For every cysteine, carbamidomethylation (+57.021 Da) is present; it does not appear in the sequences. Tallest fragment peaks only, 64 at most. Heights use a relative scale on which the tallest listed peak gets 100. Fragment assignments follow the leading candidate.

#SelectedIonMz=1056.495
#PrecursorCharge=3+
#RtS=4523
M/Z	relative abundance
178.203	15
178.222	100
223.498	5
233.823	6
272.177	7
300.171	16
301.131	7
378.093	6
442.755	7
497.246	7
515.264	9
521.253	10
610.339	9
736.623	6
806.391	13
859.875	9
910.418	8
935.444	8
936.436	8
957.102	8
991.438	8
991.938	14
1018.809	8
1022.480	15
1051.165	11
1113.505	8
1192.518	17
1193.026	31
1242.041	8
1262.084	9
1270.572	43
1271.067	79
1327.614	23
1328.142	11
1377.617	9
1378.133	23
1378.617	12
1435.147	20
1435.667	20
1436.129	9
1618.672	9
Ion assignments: 521.25 y4; 806.39 y6; 935.44 y7; 1022.48 y8; 1618.67 y13; 991.44 y16++; 1192.52 y18++; 1242.04 y19++; 1270.57 y20++; 1377.62 y22++; 300.17 b2; 515.26 b4; 497.25 b4-H2O; 610.34 b5-H2O; 272.18 a2; 991.94 y16++ 13C; 1193.03 y18++ 13C; 1271.07 y20++ 13C
Match: LWNTLGVCK(+114.04)YTVQDESHSEWVSCVR
Confidence: firm
Modifications: a diglycine remnant of ubiquitin on K9
Chemical formula: C137H207N39O44S2
Calculated monoisotopic mass: 3166.4601 Da
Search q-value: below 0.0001
From protein: Small ribosomal subunit protein RACK1 (RACK1, P63244)
Residues: 131-155
Measured neutral mass: 3166.463 Da

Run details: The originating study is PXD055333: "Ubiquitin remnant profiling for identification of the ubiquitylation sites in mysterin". In terms of species, the sample is from Homo sapiens. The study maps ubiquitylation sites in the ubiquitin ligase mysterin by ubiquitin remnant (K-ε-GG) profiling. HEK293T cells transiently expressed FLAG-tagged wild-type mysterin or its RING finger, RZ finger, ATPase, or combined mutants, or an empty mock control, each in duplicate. Cleavage enzyme: trypsin. Acquisition: HCD on Orbitrap Fusion Lumos.